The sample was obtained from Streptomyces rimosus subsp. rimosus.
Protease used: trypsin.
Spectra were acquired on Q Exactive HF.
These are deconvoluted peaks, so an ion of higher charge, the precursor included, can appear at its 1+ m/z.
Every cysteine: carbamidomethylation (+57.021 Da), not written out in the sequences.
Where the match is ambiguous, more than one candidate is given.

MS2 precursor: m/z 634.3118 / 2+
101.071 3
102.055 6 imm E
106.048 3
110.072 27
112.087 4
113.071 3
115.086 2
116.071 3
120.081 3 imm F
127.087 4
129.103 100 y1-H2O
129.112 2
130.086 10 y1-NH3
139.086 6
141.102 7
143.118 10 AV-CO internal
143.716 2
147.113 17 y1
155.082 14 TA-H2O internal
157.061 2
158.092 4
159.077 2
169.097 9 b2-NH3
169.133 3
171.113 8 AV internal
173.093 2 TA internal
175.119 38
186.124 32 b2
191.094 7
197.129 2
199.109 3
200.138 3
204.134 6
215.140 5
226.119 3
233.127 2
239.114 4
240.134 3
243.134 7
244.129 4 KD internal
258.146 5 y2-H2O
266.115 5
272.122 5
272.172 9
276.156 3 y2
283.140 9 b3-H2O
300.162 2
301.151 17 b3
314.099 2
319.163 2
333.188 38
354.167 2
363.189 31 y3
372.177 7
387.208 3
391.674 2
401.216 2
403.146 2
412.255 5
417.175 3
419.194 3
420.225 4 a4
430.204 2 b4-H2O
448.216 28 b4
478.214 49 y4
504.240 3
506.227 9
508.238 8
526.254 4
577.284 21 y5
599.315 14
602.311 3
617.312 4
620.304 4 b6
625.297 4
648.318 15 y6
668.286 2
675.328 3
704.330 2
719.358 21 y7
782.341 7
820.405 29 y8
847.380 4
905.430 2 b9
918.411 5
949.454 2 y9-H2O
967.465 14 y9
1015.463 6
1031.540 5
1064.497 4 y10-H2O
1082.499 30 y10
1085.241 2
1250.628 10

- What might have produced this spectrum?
  GKDFTAAVN(+0.98)SEK
Posterior probability: 99%

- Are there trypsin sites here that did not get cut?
  1 missed: after K2.

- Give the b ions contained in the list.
  b2, b3, b4, b6 and b9.

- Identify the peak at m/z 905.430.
  m/z 905.430 is assigned as b9, that is, the first 9 residues (GKDFTAAVN), charge 1+.